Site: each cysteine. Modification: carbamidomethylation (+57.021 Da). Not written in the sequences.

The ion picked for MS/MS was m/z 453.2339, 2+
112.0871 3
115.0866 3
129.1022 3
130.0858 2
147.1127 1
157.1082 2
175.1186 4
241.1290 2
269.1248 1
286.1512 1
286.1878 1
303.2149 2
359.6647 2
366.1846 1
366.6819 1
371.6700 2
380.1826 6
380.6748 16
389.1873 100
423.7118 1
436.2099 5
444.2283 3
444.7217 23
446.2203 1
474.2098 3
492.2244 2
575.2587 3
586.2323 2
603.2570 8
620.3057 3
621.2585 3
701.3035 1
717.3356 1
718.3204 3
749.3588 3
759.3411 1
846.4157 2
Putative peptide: REGMERK (0.99)
PTMs: none
Calculated monoisotopic mass: 904.4549 Da
Explained intensity: 31%
Cleavages seen: 5 of 6
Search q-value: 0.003
Protein match: Malate dehydrogenase, cytoplasmic (Mdh1, P14152)
Location: 93-99
Order not fixed by the main ion series: G3-M4
Marked peaks: 112.09: imm R-NH3, 129.10: y1-H2O, 130.09: y1-NH3, 147.11: y1, 269.12: b2-NH3, 286.15: b2, 286.19: y2-NH3, 303.21: y2, 371.67: b6-NH3²⁺, 380.18: b6²⁺, 444.23: p-H2O²⁺, 444.72: p-NH3²⁺, 446.22: a4, 474.21: b4, 575.26: a5, 586.23: b5-NH3, 603.26: b5, 749.36: y6

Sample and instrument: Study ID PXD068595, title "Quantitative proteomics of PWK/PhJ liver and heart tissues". The sample was prepared from Mus musculus. The peptides result from digestion with trypsin. Instrument: Orbitrap Exploris 480, HCD.